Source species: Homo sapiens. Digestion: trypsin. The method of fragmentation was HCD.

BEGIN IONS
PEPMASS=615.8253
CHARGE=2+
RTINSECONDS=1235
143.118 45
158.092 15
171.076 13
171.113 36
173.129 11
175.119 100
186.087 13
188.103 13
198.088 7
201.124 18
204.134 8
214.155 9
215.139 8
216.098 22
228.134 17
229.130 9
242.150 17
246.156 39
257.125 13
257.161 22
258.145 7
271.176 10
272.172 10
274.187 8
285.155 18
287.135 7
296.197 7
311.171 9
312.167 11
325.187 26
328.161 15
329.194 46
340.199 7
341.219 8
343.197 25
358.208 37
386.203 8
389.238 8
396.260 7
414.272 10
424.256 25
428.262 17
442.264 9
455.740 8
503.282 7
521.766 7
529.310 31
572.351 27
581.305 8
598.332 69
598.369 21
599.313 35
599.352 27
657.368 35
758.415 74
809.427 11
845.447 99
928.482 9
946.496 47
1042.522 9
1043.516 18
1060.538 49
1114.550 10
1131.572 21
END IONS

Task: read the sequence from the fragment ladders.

Given a precursor m/z of 615.8253 and a charge of 2+, the neutral mass equals 1229.636 Da.

y series, C-terminal end first, starting from the mass of water plus a proton (19.018):
y1 175.119: +156.101 = R
y2 272.172: +97.053 = P
y3 329.194: +57.022 = G
y4 428.262: +99.068 = V
y5 529.310: +101.048 = T
y6 657.368: +128.058 = Q
y7 758.415: +101.047 = T
y8 845.447: +87.032 = S
y9 946.496: +101.049 = T
y10 1060.538: +114.042 = N
y11 1131.572: +71.034 = A
From the end of the y ladder to the whole peptide (MH+): 99.07 = V

The b-ion series, read from the N-terminus, with a start of 1.007 (one proton):
b2 171.113: +170.106 = a gap, perhaps A + V, or G + L/I
b3 285.155: +114.042 = N
b4 386.203: +101.048 = T

The spectrum matches VANTSTQTVGPR, whose calculated mass is 1229.636 Da.

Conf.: 0.99
Peak assignments: y1 at 175.119 | y8 at 845.447 | y7 at 758.415 | y10 at 1060.538 | y9 at 946.496 | y3 at 329.194 | a2 at 143.118 | a4 at 358.208 | b2 at 171.113 | y6 at 657.368 | y5 at 529.310 | internal-NT at 216.098 | a3 at 257.161 | y11 at 1131.572 | internal-TV at 201.124 | y10-NH3 at 1043.516 | b3 at 285.155 | y4 at 428.262 | y1-NH3 at 158.092 | internal-AN at 186.087 | internal-NT-CO at 188.103 | y3-NH3 at 312.167 | internal-TV-CO at 173.129 | y2 at 272.172 | y11-NH3 at 1114.550 | y10-H2O at 1042.522 | y9-H2O at 928.482 | b4 at 386.203 | y10-H2O++ at 521.766 | internal-ANT at 287.135 | internal-NT-H2O at 198.088 | internal-TVG at 258.145